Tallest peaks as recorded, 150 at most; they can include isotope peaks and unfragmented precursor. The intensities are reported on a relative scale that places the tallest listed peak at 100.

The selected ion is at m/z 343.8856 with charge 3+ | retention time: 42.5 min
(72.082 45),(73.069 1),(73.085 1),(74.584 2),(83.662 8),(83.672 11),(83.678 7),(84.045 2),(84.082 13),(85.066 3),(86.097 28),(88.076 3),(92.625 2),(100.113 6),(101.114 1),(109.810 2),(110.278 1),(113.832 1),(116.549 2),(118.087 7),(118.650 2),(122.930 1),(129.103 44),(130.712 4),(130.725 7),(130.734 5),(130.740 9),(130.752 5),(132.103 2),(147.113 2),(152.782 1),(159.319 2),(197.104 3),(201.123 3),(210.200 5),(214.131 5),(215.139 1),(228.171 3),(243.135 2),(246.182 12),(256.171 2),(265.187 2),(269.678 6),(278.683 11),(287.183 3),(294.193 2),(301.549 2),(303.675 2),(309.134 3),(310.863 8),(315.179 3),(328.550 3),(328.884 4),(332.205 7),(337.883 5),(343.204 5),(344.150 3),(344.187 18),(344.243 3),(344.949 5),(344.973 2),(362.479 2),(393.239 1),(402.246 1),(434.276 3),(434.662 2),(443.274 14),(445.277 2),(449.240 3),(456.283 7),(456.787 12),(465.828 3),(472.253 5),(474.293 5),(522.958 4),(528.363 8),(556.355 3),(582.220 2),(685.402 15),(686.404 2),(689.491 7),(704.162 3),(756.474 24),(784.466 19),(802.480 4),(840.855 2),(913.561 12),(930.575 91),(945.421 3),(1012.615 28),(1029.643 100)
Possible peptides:
  GRTKLEVKV (prob. 0.99)
Chemical formula: C45H84N14O13; Error: +0.7 ppm; Intensity explained: 48%; Bonds covered: 7 of 8; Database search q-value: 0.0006; Species: Homo sapiens; Precursor neutral mass: 1028.635 Da
Matched peaks:
| m/z | ion |
|---|---|
| 72.08 | imm(V) |
| 73.09 | imm(V) M+1 |
| 84.05 | imm(E-H2O) |
| 84.08 | imm(K-NH3) |
| 86.10 | imm(L/I) |
| 118.09 | y1 |
| 197.10 | b2-NH3 |
| 214.13 | b2 |
| 228.17 | y2-H2O |
| 246.18 | y2 |
| 269.68 | b5-H2O(2+) |
| 278.68 | b5(2+) |
| 287.18 | a3 |
| 294.19 | y5(2+) |
| 315.18 | b3 |
| 337.88 | prec-H2O(3+) |
| 443.27 | b4 |
| 456.28 | y4-H2O |
| 456.79 | b8(2+) |
| 474.29 | y4 |
| 528.36 | a5 |
| 556.36 | b5 |
| 685.40 | b6 |
| 686.40 | b6 M+1 |
| 756.47 | a7 |
| 784.47 | b7 |
| 1029.64 | prec |

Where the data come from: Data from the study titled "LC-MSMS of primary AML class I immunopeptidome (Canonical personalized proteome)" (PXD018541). The biological source of the sample is Homo sapiens. The sample: material: xenograft tumor from NSG mouse; clinical group: acute myeloid leukemia; extract: MHC class I peptides. Enzyme: none (no digestion step). The data come from Q Exactive HF.